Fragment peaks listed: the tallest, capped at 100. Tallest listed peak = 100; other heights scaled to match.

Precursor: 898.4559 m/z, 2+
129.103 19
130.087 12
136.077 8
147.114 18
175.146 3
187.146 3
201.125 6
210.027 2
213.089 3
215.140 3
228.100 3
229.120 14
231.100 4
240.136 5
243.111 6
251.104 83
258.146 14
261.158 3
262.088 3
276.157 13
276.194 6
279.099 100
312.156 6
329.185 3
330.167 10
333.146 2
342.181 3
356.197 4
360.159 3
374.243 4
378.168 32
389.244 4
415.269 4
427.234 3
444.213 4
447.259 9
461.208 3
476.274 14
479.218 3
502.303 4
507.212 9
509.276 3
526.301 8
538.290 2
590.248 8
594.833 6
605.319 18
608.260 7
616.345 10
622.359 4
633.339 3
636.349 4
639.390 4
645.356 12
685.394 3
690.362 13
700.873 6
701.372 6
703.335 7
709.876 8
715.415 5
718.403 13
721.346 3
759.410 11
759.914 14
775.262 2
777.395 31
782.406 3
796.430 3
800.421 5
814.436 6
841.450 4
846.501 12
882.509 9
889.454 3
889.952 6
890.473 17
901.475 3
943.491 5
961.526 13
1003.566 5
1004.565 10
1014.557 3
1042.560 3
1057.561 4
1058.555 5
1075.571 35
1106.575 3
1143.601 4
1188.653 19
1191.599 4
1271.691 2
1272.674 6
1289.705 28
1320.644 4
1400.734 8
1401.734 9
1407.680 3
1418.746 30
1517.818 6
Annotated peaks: {"147.114": "y1 +K", "276.157": "y2 +E", "389.244": "y3 +L", "476.274": "y4 +S", "605.319": "y5 +E", "718.403": "y6 +I", "846.501": "y7 +K", "961.526": "y8 +D", "1075.571": "y9 +N", "538.290": "y9²⁺", "1188.653": "y10 +L", "594.833": "y10²⁺", "1289.705": "y11 +T", "645.356": "y11²⁺", "1418.746": "y12 +E", "709.876": "y12²⁺", "1517.818": "y13 +V", "759.410": "y13²⁺", "279.099": "b2 +DY", "378.168": "b3 +V", "507.212": "b4 +E", "608.260": "b5 +T", "721.346": "b6 +L", "1191.599": "b10", "1320.644": "b11 +E", "1407.680": "b12 +S", "129.103": "y1-H2O", "130.087": "y1-NH3", "258.146": "y2-H2O", "701.372": "y6-NH3", "1057.561": "y9-H2O", "1271.691": "y11-H2O", "1272.674": "y11-NH3", "636.349": "y11-H2O²⁺", "1400.734": "y12-H2O", "700.873": "y12-H2O²⁺", "360.159": "b3-H2O", "590.248": "b5-H2O", "703.335": "b6-H2O", "251.104": "a2", "479.218": "a4", "889.454": "precursor-H2O²⁺", "889.952": "precursor-NH3²⁺", "187.146": "int TL-CO", "201.125": "int SL", "213.089": "int ET-H2O", "215.140": "int TL", "229.120": "int VE", "231.100": "int ET", "312.156": "int VET-H2O", "329.185": "int TLN", "330.167": "int VET", "444.213": "int TLND", "136.077": "immonium Y", "759.914": "y13²⁺ M+1", "1401.734": "y12-H2O M+1"}
Assignment: DYVETLNDKIESLEK (prob. 0.99)
Modified residues: none
Error: +4.7 ppm
Explained intensity: 75%
Bonds covered: 13 of 14
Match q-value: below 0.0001
Observed mass: 1794.897 Da
Order not shown by the fragments: D1-Y2

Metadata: Enzymatic digestion was performed using trypsin. How were the spectra acquired? On Orbitrap Exploris 480, using HCD.